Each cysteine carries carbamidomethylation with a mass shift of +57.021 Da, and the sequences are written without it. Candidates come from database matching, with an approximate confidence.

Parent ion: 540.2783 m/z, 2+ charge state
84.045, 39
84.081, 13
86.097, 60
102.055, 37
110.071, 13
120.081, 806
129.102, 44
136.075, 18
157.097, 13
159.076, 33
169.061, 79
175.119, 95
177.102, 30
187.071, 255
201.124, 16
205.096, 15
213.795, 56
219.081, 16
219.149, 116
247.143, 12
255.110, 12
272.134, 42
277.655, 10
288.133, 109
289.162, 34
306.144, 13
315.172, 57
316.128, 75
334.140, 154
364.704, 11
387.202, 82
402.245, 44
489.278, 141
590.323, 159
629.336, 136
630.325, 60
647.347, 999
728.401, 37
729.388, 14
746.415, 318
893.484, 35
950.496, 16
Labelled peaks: 175.12: y1, 289.16: y2, 402.25: y3, 489.28: y4, 590.32: y5, 647.35: y6, 746.42: y7, 893.48: y8, 950.50: y9, 187.07: b2, 334.14: b3, 272.13: y2-NH3, 629.34: y6-H2O, 630.33: y6-NH3, 315.17: y6-H2O++, 728.40: y7-H2O, 729.39: y7-NH3, 364.70: y7-H2O++, 169.06: b2-H2O, 316.13: b3-H2O, 102.06: a1, 159.08: a2, 306.14: a3, 129.10: int(VG-CO), 157.10: int(VG), 177.10: int(GF-CO), 201.12: int(SL), 205.10: int(GF), 219.15: int(FV-CO), 247.14: int(FV), 84.05: Imm-E-H2O, 86.10: Imm-L/I, 120.08: Imm-F
Call: EGFVGTSLNR (almost certain)
Mods: none; Calculated mass: 1078.5407 Da; Mass error: +1.2 ppm; Explained intensity: 92%; Cleavages seen: 9 of 9; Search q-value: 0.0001; Protein's organism: Dreissena polymorpha; Neutral mass: 1078.542 Da; Order taken from the database: none

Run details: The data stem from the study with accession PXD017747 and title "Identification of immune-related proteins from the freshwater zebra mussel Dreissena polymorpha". The material is from Dreissena polymorpha. Digest: trypsin. The instrument was Q Exactive HF.